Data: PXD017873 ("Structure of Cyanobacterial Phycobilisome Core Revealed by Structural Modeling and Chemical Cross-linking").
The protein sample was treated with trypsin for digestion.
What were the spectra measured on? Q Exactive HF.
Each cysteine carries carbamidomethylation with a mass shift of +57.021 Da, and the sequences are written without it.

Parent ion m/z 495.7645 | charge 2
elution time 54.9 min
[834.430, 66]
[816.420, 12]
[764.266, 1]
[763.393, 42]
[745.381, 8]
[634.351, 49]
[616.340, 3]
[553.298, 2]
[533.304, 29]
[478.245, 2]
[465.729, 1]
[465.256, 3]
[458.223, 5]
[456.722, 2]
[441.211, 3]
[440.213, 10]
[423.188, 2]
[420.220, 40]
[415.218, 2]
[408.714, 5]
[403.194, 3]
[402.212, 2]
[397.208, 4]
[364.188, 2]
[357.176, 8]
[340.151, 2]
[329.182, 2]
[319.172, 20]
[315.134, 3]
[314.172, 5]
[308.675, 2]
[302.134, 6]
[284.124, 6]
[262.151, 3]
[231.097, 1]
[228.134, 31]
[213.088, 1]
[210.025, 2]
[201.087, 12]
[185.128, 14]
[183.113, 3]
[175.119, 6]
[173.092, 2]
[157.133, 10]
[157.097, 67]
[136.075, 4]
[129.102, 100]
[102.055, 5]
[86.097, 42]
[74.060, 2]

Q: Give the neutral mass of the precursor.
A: Result 989.514 Da; calc: (m/z − 1.00728) × 2.

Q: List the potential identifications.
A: [+43.0058]-IAETLTGSR
ID confidence: fairly high

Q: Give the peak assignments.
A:
  74.060 imm T
  86.097 imm L/I
  102.055 imm E
  129.102 a1
  157.097 b1
  173.092 AE-CO internal
  175.119 y1
  201.087 AE internal
  213.088 ET-H2O internal
  228.134 b2
  231.097 ET internal
  262.151 y2
  284.124 AET-H2O internal
  302.134 AET internal
  308.675 y6-H2O++
  319.172 y3
  329.182 a3
  357.176 b3
  402.212 y4-H2O
  403.194 y4-NH3
  408.714 y8-H2O++
  415.218 AETL internal
  420.220 y4
  440.213 b4-H2O
  458.223 b4
  533.304 y5
  553.298 b5-H2O
  616.340 y6-H2O
  634.351 y6
  745.381 y7-H2O
  763.393 y7
  834.430 y8

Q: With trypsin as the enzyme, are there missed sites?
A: No site was missed.

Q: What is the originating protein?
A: Allophycocyanin alpha chain (apcA, Q01951), residues 39 to 47.